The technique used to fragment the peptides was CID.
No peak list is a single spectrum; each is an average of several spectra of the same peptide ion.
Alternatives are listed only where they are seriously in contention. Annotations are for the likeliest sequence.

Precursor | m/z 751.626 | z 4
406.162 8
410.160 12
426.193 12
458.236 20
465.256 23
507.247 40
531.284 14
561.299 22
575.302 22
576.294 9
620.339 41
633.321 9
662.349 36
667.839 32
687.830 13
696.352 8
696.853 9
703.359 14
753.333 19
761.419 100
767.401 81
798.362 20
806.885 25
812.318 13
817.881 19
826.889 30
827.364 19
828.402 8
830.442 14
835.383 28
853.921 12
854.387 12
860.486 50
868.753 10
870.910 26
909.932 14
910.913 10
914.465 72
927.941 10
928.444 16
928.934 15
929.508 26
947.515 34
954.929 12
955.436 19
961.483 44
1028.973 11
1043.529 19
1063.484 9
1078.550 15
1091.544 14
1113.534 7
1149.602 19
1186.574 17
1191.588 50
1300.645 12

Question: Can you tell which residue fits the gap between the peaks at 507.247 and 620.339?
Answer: Gap: 113.092 | Match: leucine or isoleucine (L/I) | Residue mass: 113.084

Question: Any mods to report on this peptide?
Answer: Yes, it bears carbamidomethylation on C26.

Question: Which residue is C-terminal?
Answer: Lysine, K.

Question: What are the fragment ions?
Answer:
| m/z | ion |
|---|---|
| 507.247 | y4+ |
| 620.339 | y5+ +I |
| 767.401 | y6+ +F |
| 914.465 | y7+ +F |
| 1186.574 | y10+ +GSQ |
| 1300.645 | y11+ +N |
| 806.885 | y14++ +PNT |
| 835.383 | y15++ +G |
| 870.910 | y16++ +A |
| 927.941 | y17++ +N |
| 1028.973 | y19++ +MA |
| 662.349 | b7+ |
| 761.419 | b8+ +V |
| 860.486 | b9+ +V |
| 947.515 | b10+ +S |
| 1078.550 | b11+ +M |
| 1149.602 | b12+ +A |
| 575.302 | b12++ |
| 667.839 | b14++ +NA |
| 696.352 | b15++ +G |
| 798.362 | y14-NH3++ |
| 826.889 | y15-NH3++ |
| 954.929 | y18-NH3++ |
| 1063.484 | y20-H2O++ |
| 1113.534 | y21-NH3++ |
| 929.508 | b10-H2O+ |
| 465.256 | b10-H2O++ |
| 687.830 | b15-NH3++ |
| 928.934 | b20-H2O++ |
| 696.853 | b15++ isotope |
| 928.444 | y17++ isotope |
| 955.436 | y18-NH3++ isotope |

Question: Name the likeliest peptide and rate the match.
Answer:
- LVHTGPGVVSMANAGPNTNGSQFFIC(+57.02)TVK	99%

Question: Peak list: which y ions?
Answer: y4, y5, y6, y7, y10, y11, y14, y15, y16, y17 and y19.

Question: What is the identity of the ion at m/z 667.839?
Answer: That peak, m/z 667.839, is b14++: the first 14 residues (LVHTGPGVVSMANA), charge 2+.